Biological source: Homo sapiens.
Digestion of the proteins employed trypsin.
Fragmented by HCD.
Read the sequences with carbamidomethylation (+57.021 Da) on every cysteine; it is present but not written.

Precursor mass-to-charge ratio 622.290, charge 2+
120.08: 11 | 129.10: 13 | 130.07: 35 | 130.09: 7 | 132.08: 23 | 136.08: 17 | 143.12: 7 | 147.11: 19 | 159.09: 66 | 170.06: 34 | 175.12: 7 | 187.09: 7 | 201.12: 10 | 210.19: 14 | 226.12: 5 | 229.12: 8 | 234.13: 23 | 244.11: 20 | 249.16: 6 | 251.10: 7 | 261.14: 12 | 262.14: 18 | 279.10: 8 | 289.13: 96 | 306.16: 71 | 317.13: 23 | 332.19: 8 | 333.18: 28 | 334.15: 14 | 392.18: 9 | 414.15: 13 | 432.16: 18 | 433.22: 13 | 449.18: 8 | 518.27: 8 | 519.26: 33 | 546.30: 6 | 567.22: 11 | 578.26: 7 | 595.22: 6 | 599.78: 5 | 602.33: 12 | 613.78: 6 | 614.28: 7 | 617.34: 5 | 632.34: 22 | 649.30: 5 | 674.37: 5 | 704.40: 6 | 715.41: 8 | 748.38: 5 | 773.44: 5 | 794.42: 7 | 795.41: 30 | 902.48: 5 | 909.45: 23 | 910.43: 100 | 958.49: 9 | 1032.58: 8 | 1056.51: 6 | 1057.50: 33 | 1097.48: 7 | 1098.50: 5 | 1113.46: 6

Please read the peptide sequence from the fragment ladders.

For the precursor at m/z 622.290 in charge state 2+, the neutral mass is 1242.565 Da.

Series: y; read from: C-terminus; start: water plus a proton (19.018):
y1 147.11: +128.09 = K
y2 262.14: +115.03 = a mass that would fit D
y3 333.18: +71.04 = A
y4 519.26: +186.08 = W
y5 632.34: +113.08 = L/I
y6 795.41: +163.07 = Y
y7 910.43: +115.02 = D
y8 1057.50: +147.07 = F
From the last y ion to the whole peptide (MH+): 186.07 = W

b fragments, read from the N-terminus, starting with one proton (1.007):
b2 334.15: +333.14 = perhaps F + W (order unknown)
b3 449.18: +115.03 = D
b(n) 1097.48: +648.30 = a gap that this step does not resolve
Delta (MH+ - H2O - last b): 128.08 = K

These singly charged ions give only part of the sequence: WFDYLWA[115.03 Da]K. I and L are not distinguished.

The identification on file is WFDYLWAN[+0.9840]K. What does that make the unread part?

- N[+0.9840]: calculated 115.027, observed 115.03
The peptide's calculated mass is 1242.571 Da.

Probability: 0.90
Peak identities:
120.08  immonium F
129.10  y_1-H2O
130.09  y_1-NH3
136.08  immonium Y
147.11  y_1
159.09  immonium W
251.10  int(DY-CO)
262.14  y_2
279.10  int(DY)
306.16  a_2
333.18  y_3
334.15  b_2
392.18  int(DYL)
449.18  b_3
519.26  y_4
578.26  int(DYLW)
613.78  prec-NH3^2
614.28  prec-NH3^2+i
632.34  y_5
795.41  y_6
910.43  y_7
1057.50  y_8
1097.48  b_8